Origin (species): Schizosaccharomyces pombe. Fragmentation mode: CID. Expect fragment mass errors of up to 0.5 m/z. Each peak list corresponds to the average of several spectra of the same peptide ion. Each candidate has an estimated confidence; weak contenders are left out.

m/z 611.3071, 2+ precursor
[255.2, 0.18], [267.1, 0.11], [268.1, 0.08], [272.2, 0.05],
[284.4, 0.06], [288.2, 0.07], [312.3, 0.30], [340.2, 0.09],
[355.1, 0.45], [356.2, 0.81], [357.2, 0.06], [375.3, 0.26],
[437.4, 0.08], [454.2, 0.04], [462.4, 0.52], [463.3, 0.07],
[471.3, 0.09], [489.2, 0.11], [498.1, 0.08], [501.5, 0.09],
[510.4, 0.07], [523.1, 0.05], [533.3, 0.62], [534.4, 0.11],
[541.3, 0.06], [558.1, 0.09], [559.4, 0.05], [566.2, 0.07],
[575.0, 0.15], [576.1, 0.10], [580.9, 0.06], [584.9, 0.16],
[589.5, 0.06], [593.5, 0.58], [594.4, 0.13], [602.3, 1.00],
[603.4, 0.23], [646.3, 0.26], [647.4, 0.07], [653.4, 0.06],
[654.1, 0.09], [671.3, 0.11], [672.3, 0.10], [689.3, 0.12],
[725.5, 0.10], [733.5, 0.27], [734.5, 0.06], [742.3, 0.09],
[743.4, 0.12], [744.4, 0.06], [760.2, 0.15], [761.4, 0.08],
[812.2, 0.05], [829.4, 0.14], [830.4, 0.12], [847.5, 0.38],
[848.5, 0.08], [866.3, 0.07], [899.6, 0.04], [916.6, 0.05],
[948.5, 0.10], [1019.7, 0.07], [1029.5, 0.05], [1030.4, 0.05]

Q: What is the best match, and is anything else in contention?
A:
#1 SDATNSLASSIR: secure

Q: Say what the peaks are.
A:
288.2	y2+
375.3	y3+
462.4	y4+
463.3	y4+ isotope
471.3	b5-H2O+
489.2	b5+
510.4	y10++
533.3	y5+
534.4	y5+ isotope
602.3	prec-H2O++
646.3	y6+
647.4	y6+ isotope
671.3	b7-H2O+
689.3	b7+
733.5	y7+
734.5	y7+ isotope
742.3	b8-H2O+
743.4	b8-NH3+
744.4	b8-NH3+ isotope
829.4	b9-H2O+
847.5	y8+
848.5	y8+ isotope
948.5	y9+
1019.7	y10+
1029.5	b11-H2O+